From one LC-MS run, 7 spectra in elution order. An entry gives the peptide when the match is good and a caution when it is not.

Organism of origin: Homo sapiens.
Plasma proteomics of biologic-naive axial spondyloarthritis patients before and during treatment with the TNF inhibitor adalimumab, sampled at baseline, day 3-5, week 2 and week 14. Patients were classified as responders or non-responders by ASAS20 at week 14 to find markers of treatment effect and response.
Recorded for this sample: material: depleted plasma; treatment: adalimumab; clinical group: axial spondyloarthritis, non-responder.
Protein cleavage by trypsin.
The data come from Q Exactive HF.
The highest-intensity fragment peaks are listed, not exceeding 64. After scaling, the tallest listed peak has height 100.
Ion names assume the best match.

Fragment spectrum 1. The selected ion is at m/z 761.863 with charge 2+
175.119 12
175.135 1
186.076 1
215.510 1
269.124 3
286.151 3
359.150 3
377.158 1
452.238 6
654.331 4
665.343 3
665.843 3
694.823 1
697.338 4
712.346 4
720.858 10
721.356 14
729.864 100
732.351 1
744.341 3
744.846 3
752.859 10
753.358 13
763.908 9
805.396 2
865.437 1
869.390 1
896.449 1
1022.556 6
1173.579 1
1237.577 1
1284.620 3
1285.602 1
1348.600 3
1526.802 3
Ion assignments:
- 175.119: y1
- 654.331: y5
- 896.449: y7
- 1237.577: y10
- 697.338: y11++
- 286.151: b2
- 869.390: b7
- 1348.600: b11
- 1173.579: y10-CH4SO
- 665.343: y11-CH4SO++
- 269.124: b2-NH3
- 805.396: b7-CH4SO
- 729.864: p-CH4SO++
- 752.859: p-H2O++
- 753.358: p-NH3++
- 665.843: y11-CH4SO++ isotope
Putative IDs:
- ERGHM(ox)LENHVER	0.90
Modifications: oxidation on M5
Backbone bonds with an ion: 5 of 11
Protein: Inter-alpha-trypsin inhibitor heavy chain H1 (ITIH1, P19827)
Taxon: Homo sapiens
Order not shown by the fragments: G3-M5, L6-E7, N8-E11

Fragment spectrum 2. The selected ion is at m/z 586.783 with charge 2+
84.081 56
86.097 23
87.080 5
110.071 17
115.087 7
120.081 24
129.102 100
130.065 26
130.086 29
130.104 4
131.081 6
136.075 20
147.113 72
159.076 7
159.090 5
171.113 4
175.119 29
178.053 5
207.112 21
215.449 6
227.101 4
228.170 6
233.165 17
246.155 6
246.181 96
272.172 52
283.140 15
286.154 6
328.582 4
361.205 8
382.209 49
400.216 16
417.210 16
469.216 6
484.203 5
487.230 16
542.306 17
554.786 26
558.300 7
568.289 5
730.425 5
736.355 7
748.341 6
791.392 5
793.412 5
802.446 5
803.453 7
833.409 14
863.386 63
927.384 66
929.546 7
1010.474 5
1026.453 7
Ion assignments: -
Putative IDs: unknown

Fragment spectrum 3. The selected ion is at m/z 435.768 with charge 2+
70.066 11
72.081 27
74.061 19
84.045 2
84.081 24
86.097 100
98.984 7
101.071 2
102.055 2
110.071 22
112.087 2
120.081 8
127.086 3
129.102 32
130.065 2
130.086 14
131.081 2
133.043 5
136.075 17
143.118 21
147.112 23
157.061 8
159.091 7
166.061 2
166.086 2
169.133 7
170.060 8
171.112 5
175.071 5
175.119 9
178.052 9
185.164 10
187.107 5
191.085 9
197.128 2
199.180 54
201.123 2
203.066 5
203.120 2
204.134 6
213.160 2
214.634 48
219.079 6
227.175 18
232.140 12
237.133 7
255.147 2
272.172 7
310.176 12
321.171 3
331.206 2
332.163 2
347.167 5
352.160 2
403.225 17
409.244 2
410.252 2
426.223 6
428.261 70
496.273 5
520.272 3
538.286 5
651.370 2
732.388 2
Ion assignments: -
Putative IDs: no peptide assigned

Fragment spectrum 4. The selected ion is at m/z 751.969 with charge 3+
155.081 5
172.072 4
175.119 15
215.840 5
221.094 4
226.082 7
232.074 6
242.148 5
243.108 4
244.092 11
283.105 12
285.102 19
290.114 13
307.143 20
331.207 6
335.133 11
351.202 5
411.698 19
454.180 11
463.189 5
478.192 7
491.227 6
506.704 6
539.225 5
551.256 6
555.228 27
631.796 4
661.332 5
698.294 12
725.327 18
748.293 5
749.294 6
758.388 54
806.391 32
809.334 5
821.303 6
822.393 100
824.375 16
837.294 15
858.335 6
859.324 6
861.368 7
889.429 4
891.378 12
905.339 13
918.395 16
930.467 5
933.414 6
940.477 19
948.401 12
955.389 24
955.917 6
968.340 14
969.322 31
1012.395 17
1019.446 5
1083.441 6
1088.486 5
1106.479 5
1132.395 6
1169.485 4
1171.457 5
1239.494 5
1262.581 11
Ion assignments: -
Putative IDs: unassigned
Part of the spectrum fits: KEDSC(cam)QLGYSAGPC(cam)MGM(ox)TSR (3+), giving y1 175.119, y6 698.294, b6 748.293, b8 918.395, y9 1012.395, y10 1083.441

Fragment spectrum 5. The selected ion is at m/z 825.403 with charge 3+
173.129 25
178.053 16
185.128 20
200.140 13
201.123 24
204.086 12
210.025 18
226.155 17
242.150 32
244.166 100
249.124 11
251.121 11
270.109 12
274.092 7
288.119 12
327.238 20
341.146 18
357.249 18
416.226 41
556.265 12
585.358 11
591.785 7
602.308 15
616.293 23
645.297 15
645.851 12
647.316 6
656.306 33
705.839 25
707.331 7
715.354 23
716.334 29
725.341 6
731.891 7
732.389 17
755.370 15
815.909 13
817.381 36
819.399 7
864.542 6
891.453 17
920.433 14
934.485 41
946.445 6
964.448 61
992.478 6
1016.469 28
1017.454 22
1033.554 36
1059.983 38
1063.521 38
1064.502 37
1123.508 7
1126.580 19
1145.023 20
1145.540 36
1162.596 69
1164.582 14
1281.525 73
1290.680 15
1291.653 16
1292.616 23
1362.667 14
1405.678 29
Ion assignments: -
Putative IDs: unknown

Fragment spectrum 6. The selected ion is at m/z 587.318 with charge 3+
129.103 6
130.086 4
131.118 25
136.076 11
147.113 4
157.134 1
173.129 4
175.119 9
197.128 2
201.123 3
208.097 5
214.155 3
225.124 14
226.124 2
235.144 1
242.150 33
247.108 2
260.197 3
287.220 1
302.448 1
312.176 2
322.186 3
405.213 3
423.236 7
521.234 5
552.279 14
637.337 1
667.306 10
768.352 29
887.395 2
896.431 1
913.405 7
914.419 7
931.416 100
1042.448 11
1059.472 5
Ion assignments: -
Putative IDs: unassigned

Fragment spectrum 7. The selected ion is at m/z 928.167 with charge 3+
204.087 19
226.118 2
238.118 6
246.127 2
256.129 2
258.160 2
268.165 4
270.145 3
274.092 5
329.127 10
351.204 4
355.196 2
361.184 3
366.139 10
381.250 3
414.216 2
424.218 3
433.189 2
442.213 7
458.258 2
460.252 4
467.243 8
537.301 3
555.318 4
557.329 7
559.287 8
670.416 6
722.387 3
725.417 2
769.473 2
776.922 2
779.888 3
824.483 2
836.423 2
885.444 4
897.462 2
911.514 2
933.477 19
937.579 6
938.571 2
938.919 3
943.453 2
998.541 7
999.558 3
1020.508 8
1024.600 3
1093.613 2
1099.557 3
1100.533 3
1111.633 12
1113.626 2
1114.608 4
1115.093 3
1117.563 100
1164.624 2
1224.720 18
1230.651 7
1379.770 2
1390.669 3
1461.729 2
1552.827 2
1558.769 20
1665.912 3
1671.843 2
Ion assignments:
- 361.184: y3
- 460.252: y4
- 722.387: y6
- 836.423: y7
- 933.477: y8
- 467.243: y8++
- 1020.508: y9
- 1117.563: y10
- 559.287: y10++
- 1230.651: y11
- 1390.669: y12
- 1461.729: y13
- 1558.769: y14
- 779.888: y14++
- 1671.843: y15
- 1114.608: y20++
- 555.318: b6
- 1111.633: b11
- 1224.720: b12
- 1552.827: b15
- 776.922: b15++
- 1665.912: b16
- 1099.557: y10-H2O
- 1100.533: y10-NH3
- 270.145: b3-H2O
- 537.301: b6-H2O
- 1093.613: b11-H2O
- 238.118: SPA-H2O internal
- 256.129: SPA internal
- 268.165: PAV internal
- 329.127: PAC(cam) internal
- 355.196: SPAV internal
- 381.250: PAVI internal
- 442.213: IPAC(cam) internal
- 458.258: ITDK internal
Putative IDs:
- LSSPAVITDKVIPAC(cam)LPSPNYVVADR	0.99
Modifications: carbamidomethylation on C15
Backbone bonds with an ion: 13 of 25
Protein: Plasminogen (PLG, P00747)
Taxon: Homo sapiens
Order not shown by the fragments: L1-V6, I7-V11, Y21-V22, A24-R26